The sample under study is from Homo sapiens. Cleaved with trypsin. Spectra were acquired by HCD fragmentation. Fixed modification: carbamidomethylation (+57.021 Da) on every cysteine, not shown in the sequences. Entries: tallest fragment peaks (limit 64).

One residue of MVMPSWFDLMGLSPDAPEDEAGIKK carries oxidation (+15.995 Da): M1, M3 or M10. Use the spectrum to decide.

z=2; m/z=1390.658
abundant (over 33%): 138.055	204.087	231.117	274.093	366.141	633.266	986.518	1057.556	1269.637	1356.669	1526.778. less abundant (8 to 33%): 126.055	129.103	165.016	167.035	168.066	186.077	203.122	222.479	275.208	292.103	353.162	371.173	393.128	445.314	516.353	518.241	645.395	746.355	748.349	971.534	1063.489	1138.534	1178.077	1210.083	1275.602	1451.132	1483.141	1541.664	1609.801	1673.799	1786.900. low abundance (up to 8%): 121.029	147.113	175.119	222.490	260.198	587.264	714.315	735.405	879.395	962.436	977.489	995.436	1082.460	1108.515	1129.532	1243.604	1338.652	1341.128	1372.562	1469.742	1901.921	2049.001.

It is on M10, making the peptide MVMPSWFDLM[Oxidation]GLSPDAPEDEAGIKK. Compatible with y22^2 at 1210.083, y16 at 1673.799 and y17 at 1786.900: M10. Not compatible: M3. On the basis of b2 at 231.117, y22^2 at 1210.083 and y16 at 1673.799, the site that fits is M10, not M1.

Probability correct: 0.99
Assignments: 147.113 y1 +K | 275.208 y2 +K | 445.314 y4 +GI | 516.353 y5 +A | 645.395 y6 +E | 986.518 y9 +PED | 1057.556 y10 +A | 1269.637 y12 +PD | 1356.669 y13 +S | 1469.742 y14 +L | 1526.778 y15 +G | 1673.799 y16 +M[Oxidation] | 1786.900 y17 +L | 1901.921 y18 +D | 2049.001 y19 +F | 1210.083 y22^2 +PSW | 1275.602 y23^2 +M | 231.117 b2 +MV | 879.395 b7 | 129.103 y1-H2O | 1338.652 y13-H2O | 1178.077 y22-CH4SO^2 | 1243.604 y23-CH4SO^2 | 714.315 b6-H2O | 203.122 a2 | 353.162 PSW-H2O internal | 371.173 PSW internal | 518.241 PSWF internal | 633.266 PSWFD internal | 746.355 PSWFDL internal